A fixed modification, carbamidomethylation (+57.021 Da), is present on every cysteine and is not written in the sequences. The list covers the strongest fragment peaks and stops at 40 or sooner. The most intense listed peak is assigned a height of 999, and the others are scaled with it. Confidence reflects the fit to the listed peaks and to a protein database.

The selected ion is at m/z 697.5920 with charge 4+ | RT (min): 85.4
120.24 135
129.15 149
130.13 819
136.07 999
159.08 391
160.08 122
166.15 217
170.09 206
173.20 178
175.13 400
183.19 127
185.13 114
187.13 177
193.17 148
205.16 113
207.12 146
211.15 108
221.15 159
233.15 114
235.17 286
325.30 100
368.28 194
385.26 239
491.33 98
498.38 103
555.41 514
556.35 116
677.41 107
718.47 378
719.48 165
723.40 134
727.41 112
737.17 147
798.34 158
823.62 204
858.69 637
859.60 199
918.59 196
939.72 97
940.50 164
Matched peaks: y1 175.13, y3 385.26, y3^2 193.17, y4 498.38, y5 555.41, y6 718.47, y8 918.59, y12^2 737.17, y15^2 858.69, b2 233.15, b7 723.40, y3-17 368.28, a2 205.16, b13-18^2 or y18^3 727.41, Y immonium 136.07, W immonium 159.08, y5 isotope 556.35, y6 isotope 719.48
Call: MTPHAANWYAGDRPWDSIYGLPLR
Confidence: almost certain, 99%
PTMs: none
Error: +0.1 ppm
Matched intensity: 56%
Source protein: Aminotransferase class V (MSMEI_0952, I7FXD8)
Protein positions: 214-237
Measured neutral mass: 2786.339 Da
Order not shown by the fragments: M1-T2, P3-N7, W8-Y9, A10-D12, R13-D16, S17-I18, P22-L23

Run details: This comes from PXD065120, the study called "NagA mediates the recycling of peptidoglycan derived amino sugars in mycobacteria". The sample analysed here came from Mycolicibacterium smegmatis. Conditions of this sample: material: whole cells; medium: Middlebrook 7H9; time: mid-exponential phase (OD600 0.8); genotype: wild type. Enzyme used for proteolysis: trypsin. Instrument: Orbitrap Fusion. MS2 resolution: low (0.5 m/z tolerance).